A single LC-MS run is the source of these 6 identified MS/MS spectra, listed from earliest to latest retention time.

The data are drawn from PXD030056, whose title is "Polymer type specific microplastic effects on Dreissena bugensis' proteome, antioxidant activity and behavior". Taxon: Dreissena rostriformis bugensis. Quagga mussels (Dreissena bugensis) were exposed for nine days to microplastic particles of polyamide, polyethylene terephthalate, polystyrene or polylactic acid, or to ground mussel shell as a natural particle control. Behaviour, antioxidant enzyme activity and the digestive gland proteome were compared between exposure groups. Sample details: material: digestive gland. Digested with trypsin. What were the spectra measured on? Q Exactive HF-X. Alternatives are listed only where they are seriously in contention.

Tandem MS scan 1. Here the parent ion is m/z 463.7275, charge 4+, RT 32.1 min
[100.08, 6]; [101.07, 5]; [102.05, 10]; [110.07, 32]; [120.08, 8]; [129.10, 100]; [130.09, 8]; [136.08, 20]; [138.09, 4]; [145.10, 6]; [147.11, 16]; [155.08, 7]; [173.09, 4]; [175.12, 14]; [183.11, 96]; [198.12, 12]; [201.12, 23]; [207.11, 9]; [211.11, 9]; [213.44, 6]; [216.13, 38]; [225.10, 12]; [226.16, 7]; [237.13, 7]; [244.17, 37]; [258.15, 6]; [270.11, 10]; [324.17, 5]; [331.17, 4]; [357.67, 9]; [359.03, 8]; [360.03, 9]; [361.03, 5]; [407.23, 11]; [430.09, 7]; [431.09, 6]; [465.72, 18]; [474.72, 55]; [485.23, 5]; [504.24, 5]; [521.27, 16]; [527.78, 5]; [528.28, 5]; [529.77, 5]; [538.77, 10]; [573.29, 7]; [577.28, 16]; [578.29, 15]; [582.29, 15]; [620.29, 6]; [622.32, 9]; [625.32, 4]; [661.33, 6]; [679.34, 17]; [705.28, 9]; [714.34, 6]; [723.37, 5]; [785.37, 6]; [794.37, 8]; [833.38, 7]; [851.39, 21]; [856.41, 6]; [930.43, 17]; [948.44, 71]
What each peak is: 175.12 y1 +R, 577.28 y4 +C[Carbamidomethyl]IE, 714.34 y5 +H, 357.67 y5^2, 785.37 y6 +A, 856.41 y7 +A, 173.09 b2 +AT, 620.29 y10-H2O^2, 155.08 b2-H2O, 145.10 a2, 102.05 imm(E), 110.07 imm(H), 136.08 imm(Y)
Proposed sequence: ATSHVVHTYAAHC[Carbamidomethyl]IER
Certainty: probable, 90%

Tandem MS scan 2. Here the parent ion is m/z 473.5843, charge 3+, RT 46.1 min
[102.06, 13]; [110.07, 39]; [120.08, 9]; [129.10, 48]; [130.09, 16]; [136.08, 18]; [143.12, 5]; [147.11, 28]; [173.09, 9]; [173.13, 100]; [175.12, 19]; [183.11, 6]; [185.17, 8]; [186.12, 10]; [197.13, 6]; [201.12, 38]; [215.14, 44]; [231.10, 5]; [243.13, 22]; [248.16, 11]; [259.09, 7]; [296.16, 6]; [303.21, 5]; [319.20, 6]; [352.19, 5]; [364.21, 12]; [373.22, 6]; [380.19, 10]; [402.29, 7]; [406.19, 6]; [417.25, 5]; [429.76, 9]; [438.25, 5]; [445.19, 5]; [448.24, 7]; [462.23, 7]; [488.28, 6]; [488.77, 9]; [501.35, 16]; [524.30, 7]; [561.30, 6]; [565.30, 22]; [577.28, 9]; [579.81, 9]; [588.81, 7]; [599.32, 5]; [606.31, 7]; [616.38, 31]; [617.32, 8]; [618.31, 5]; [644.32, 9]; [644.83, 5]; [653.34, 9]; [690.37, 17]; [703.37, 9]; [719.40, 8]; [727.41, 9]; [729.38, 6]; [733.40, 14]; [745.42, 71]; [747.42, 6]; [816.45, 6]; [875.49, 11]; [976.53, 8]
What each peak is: 147.11 y1 +K, 248.16 y2 +T, 319.20 y3 +A, 448.24 y4 +E, 577.28 y5 +E, 690.37 y6 +L, 875.49 y8 +GK, 438.25 y8^2, 976.53 y9 +T, 488.77 y9^2, 588.81 y11^2 +EA, 653.34 y12^2 +E, 243.13 b2 +LE, 729.38 b7, 129.10 y1-H2O, 130.09 y1-NH3, 579.81 y11-H2O^2, 644.32 y12-H2O^2, 215.14 a2, 102.06 imm(E)
Proposed sequence: LEEATGKLEEATK
Certainty: confident, 99%

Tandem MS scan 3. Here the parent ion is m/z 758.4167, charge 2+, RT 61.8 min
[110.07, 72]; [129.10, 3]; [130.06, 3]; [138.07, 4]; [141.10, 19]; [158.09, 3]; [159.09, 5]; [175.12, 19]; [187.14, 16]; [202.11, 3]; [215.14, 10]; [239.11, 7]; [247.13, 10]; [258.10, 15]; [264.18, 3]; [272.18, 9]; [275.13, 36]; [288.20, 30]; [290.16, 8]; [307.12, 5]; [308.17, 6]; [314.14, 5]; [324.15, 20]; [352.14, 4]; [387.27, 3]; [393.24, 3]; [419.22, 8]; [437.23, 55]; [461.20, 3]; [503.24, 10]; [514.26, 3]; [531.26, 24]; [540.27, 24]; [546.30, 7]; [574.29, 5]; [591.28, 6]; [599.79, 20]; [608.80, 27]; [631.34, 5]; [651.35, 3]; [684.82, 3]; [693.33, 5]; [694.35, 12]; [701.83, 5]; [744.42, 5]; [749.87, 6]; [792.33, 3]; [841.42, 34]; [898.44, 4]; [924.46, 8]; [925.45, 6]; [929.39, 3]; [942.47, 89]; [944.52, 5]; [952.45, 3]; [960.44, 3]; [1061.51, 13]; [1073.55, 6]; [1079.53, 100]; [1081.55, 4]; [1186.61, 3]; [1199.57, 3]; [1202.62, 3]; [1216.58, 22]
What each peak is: 503.24 y5, 631.34 y6 +K, 744.42 y7 +I, 1202.62 y11, 651.35 y12^2 +V, 215.14 b2 +TI, 129.10 y1-H2O, 187.14 a2
Proposed sequence: TIVEETVIKPDGSK
Certainty: probable, 90%

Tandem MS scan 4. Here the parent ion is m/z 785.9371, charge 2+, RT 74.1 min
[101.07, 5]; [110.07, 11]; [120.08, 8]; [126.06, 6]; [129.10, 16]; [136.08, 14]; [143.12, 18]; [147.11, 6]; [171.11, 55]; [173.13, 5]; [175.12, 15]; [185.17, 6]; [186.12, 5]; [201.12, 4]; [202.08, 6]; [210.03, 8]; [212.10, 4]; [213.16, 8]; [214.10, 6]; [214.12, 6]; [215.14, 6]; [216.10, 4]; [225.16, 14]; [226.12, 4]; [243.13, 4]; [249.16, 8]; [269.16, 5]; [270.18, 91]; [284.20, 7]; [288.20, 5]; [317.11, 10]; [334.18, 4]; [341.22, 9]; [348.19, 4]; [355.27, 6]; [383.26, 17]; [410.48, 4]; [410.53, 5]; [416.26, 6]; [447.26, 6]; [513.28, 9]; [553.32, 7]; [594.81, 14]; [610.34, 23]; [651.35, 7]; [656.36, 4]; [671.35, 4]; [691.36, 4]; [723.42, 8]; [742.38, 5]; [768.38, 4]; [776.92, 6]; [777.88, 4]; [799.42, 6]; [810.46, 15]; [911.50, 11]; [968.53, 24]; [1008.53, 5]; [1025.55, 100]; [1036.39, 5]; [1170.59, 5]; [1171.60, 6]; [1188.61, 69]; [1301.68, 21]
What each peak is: 175.12 y1 +R, 288.20 y2 +L, 416.26 y3 +Q, 553.32 y4 +H, 610.34 y5 +G, 723.42 y6 +I, 810.46 y7 +S, 911.50 y8 +T, 968.53 y9 +G, 1025.55 y10 +G, 513.28 y10^2, 1188.61 y11 +Y, 594.81 y11^2, 1301.68 y12 +L, 651.35 y12^2, 171.11 b2 +AV, 270.18 b3 +V, 383.26 b4 +L, 1008.53 y10-NH3, 1170.59 y11-H2O, 1171.60 y11-NH3, 143.12 a2, 355.27 a4, 173.13 int SI-CO, 185.17 int VL-CO, 201.12 int SI, 213.16 int VL, 216.10 int GGT, 334.18 int LYG, 101.07 imm(Q), 110.07 imm(H), 136.08 imm(Y)
Proposed sequence: AVVLYGGTSIGHQLR
Certainty: confident, 99%

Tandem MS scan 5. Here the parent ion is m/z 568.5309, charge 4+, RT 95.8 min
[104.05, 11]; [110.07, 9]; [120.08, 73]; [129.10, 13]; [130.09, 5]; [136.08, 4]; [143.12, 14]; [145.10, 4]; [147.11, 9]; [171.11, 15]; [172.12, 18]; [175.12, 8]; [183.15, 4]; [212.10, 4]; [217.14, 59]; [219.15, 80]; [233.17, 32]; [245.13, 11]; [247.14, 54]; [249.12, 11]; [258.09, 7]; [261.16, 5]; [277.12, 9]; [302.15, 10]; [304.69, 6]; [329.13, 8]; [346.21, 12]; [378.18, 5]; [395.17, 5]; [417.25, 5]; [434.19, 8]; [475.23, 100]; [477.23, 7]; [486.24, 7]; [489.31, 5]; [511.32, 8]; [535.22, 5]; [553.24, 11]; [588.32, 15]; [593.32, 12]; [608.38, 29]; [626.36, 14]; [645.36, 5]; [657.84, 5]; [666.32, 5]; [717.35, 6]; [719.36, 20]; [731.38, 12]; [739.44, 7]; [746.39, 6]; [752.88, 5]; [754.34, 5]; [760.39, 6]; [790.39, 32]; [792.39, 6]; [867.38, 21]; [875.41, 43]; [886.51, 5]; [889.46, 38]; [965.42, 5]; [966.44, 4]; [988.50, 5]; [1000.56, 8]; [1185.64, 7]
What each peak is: 175.12 y1 +R, 486.24 y4 +SHS, 746.39 y6 +FL, 717.35 y12^2, 752.88 y13^2 +A, 395.17 b3 +[Acetyl]-SHQ, 553.24 b5 +TG, 277.12 b5^2, 666.32 b6 +I, 535.22 b5-H2O, 110.07 imm(H), 120.08 imm(F)
Proposed sequence: [Acetyl]-SHQTGITASDDLKEFLSHSR
Certainty: probable, 90%

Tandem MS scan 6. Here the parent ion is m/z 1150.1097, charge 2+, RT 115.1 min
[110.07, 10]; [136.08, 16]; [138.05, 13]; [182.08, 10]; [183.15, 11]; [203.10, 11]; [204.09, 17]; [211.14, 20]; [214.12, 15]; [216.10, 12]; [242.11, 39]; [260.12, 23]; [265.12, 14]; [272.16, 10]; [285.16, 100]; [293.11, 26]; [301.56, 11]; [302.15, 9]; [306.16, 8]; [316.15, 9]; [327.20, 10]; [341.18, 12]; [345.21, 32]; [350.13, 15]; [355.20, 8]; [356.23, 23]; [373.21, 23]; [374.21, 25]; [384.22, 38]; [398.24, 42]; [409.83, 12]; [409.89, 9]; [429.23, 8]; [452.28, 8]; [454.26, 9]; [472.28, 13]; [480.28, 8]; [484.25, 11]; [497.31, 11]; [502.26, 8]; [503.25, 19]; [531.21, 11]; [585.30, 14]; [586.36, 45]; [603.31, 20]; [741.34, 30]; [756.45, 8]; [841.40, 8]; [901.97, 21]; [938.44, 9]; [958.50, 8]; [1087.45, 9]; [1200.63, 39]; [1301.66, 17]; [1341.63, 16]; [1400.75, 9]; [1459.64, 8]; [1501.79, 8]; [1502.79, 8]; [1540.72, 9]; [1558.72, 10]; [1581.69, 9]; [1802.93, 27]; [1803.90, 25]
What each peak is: 586.36 y5, 756.45 y7 +AV, 1200.63 y11, 1301.66 y12 +T, 1400.75 y13 +V, 1501.79 y14 +T, 1802.93 y17 +PGF, 901.97 y17^2, 958.50 y18^2 +L, 214.12 b2 +VN, 285.16 b3 +A, 384.22 b4 +V, 497.31 b5 +L, 472.28 y4-NH3, 480.28 b5-NH3, 356.23 a4, 302.15 int PGF, 341.18 int PDK, 398.24 int NAVL, 603.31 int PGFTVT, 1502.79 y14 iso1
Proposed sequence: VNAVLPGFTVTPMTDAVPDKVK
Certainty: probable, 90%